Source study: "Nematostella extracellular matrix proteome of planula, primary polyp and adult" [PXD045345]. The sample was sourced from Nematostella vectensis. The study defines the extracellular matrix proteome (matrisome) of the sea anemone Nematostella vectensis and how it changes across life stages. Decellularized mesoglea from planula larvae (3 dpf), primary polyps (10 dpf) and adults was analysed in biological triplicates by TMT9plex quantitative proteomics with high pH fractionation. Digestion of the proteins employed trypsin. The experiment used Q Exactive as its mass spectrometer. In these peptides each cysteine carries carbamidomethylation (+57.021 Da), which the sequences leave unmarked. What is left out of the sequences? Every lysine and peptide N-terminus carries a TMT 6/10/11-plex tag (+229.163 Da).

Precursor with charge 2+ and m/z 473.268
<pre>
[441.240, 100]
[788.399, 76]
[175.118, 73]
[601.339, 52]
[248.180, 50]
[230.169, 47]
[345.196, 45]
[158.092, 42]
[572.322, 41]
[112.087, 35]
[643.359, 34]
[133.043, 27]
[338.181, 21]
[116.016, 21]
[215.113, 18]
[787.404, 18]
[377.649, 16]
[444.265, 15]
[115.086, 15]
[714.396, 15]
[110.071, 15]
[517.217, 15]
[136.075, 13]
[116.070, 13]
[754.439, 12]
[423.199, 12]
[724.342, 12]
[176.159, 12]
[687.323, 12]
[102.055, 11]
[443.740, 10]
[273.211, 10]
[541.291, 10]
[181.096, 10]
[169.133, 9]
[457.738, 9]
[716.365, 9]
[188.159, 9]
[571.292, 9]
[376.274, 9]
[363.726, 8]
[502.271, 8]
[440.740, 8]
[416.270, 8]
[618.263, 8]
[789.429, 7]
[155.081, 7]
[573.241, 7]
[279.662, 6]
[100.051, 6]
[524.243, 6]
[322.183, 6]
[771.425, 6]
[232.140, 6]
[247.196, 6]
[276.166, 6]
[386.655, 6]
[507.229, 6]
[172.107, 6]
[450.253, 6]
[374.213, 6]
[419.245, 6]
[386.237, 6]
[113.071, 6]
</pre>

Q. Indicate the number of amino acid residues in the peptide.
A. 7 amino acid residues.

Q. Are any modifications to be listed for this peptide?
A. Nope.

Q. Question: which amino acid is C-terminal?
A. That is arginine (R).

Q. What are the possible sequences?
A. DVQAAGR
Certainty: very high, 99%

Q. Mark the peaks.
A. y1 (175.118), y6 (601.339), whole tag (230.169), b1 (345.196), y1-NH3 (158.092), b3 (572.322), Imm-R-NH3 (112.087), b4 (643.359), y2-NH3 (215.113), b2 (444.265), b5 (714.396), y5 (502.271), a2 (416.270), y2 (232.140), y4 (374.213)

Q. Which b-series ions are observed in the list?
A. b1, b2, b3, b4 and b5.

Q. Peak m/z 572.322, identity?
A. The peak at m/z 572.322 belongs to b3, i.e. the first 3 residues (DVQ), charge 1+.

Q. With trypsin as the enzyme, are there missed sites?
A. It has none.